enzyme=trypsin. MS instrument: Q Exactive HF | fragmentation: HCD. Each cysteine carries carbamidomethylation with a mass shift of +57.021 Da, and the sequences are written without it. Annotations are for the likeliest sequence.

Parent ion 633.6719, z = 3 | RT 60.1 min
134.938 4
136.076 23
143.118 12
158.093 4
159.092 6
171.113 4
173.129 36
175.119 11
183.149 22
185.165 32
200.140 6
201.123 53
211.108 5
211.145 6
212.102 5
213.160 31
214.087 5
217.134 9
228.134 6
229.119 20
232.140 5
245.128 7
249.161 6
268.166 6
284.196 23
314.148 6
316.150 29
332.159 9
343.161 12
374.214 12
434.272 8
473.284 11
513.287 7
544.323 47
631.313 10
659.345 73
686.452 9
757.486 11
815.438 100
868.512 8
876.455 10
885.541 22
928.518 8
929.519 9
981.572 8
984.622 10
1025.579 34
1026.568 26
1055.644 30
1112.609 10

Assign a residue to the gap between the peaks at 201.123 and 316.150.
With a residue mass of 115.027, aspartate (D) matches the gap of 115.027.

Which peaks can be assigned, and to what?
175.12 is y1 +R; 374.21 is y3 +QA; 473.28 is y4 +V; 544.32 is y5 +A; 659.35 is y6 +D; 815.44 is y8 +GV; 928.52 is y9 +I; 1025.58 is y10 +P; 513.29 is y10(2+); 1112.61 is y11 +S; 201.12 is b2 +SL; 316.15 is b3 +D; 158.09 is y1-17; 173.13 is a2; 143.12 is IG-28 internal; 171.11 is IG internal; 183.15 is PI-28 internal; 200.14 is IN-28 internal; 211.15 is PI internal; 212.10 is NP internal; 217.13 is PF-28 internal; 228.13 is IN internal; 229.12 is LD internal; 245.13 is PF internal; 268.17 is PIG internal; 314.15 is PFS-18 internal; 332.16 is PFS internal; 343.16 is DIN internal; 929.52 is y9 iso1

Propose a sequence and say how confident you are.
SLDINPFSPIGVDAVQAR
Certainty: very strong

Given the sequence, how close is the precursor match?
The expected m/z is 633.6705, making the error +2.2 ppm.

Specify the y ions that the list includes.
y1, y3, y4, y5, y6, y8, y9, y10 and y11.

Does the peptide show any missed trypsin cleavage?
No missed sites.